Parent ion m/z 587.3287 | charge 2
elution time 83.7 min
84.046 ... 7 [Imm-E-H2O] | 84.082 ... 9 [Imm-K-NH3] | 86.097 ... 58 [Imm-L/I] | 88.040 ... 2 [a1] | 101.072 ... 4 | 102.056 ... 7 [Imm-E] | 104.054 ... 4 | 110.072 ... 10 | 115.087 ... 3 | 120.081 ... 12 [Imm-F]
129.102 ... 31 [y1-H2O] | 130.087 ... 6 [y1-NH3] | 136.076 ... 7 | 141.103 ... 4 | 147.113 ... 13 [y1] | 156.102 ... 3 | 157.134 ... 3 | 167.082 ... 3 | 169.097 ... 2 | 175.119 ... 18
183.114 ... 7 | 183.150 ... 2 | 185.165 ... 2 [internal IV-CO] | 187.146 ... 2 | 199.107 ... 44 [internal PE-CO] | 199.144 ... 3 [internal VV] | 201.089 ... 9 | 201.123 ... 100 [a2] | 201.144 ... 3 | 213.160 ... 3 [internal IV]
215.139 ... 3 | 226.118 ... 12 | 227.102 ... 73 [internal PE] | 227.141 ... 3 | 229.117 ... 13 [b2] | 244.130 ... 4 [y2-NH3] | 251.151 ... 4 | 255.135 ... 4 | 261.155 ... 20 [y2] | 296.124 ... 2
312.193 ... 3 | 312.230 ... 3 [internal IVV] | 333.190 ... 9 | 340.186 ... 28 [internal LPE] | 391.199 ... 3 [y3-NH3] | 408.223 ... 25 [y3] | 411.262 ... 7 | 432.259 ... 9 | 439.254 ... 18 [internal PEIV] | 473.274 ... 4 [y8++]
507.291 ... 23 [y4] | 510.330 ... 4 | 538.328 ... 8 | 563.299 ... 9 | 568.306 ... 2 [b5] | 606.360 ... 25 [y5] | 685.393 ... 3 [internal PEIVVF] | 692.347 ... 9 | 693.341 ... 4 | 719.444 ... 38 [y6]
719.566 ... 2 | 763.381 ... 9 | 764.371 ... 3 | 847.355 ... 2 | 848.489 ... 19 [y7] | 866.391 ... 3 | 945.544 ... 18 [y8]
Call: DLPEIVVFNK (99%)
Elemental formula: C55H88N12O16 | Theoretical neutral mass: 1172.6441 Da | Backbone bonds with an ion: 8 of 9 | Protein match: GTPase HflX (hflX, A0AAD3X4J4) | Neutral mass: 1172.643 Da | Stretches of unproven order: D1-L2

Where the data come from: Species sampled: Microbacterium sp. The sample: strain: HG3. Digest: trypsin. Source instrument: Q Exactive HF.